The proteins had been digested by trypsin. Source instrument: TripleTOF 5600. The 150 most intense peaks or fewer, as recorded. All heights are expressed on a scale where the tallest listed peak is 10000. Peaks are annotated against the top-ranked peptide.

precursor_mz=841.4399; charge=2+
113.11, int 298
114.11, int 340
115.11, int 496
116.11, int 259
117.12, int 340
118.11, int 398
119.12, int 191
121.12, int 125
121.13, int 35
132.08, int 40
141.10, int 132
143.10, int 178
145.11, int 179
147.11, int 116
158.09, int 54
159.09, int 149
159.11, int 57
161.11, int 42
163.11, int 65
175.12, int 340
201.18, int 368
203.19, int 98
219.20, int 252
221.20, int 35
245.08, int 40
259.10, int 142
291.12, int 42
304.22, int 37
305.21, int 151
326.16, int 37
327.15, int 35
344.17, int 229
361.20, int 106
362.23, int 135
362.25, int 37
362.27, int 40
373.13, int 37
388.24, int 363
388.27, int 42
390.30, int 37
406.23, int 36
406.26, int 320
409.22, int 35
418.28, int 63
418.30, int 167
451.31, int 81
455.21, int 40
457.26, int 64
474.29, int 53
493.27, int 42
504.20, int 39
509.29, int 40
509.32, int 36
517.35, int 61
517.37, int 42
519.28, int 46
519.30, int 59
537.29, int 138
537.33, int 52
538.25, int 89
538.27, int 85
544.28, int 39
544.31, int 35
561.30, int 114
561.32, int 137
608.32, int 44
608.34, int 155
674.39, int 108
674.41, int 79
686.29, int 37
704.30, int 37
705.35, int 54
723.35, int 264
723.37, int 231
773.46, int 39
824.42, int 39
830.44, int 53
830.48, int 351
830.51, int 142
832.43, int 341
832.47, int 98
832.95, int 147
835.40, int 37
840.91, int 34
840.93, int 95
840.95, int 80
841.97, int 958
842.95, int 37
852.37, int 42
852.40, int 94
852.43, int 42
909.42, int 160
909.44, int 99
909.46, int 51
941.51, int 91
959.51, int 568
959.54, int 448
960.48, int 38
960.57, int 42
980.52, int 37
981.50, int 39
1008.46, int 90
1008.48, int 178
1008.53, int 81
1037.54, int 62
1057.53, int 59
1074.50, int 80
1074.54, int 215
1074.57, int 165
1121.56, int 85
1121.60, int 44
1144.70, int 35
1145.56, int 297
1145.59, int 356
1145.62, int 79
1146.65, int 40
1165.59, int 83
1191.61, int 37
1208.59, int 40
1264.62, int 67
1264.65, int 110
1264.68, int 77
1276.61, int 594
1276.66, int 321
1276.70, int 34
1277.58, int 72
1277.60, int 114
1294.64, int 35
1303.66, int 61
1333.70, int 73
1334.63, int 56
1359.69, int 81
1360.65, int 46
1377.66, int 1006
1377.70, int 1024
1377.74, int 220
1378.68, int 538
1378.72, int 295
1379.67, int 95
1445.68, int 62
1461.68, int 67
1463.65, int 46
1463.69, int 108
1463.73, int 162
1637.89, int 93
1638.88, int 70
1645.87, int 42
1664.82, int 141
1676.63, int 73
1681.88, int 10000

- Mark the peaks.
  113.11 → reporter ion
114.11 → reporter ion
115.11 → reporter ion
116.11 → reporter ion
117.12 → reporter ion
118.11 → reporter ion
119.12 → reporter ion
121.12 → reporter ion
158.09 → y1-17
159.09 → immonium W
175.12 → y1
305.21 → intact tag
344.17 → y2-17
361.20 → y2
373.13 → ADEG internal
406.26 → b1
457.26 → y3-17
509.29 → a2
519.28 → b2-18
537.29 → b2
544.28 → y4-17
561.32 → y4
608.34 → b3
674.39 → y5
705.35 → b4-18
723.37 → b4
773.46 → y6
830.48 → y7
832.43 → parent-18^2
852.40 → b5
909.42 → b6
941.51 → y8-18
959.54 → y8
1008.48 → b7
1057.53 → y9-17
1074.54 → y9
1121.56 → b8
1145.59 → y10
1208.59 → b9
1276.61 → y11
1303.66 → b10-18
1681.88 → parent

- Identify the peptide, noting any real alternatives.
  #1 [iTRAQ8plex]-TMADEGVISLWR (firm, 99%)

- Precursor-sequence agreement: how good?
  Against the calculated m/z of 841.4479, the error is -9.5 ppm.

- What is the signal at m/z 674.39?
  Assignment for m/z 674.39: y5, i.e. the last 5 residues (ISLWR), charge 1+.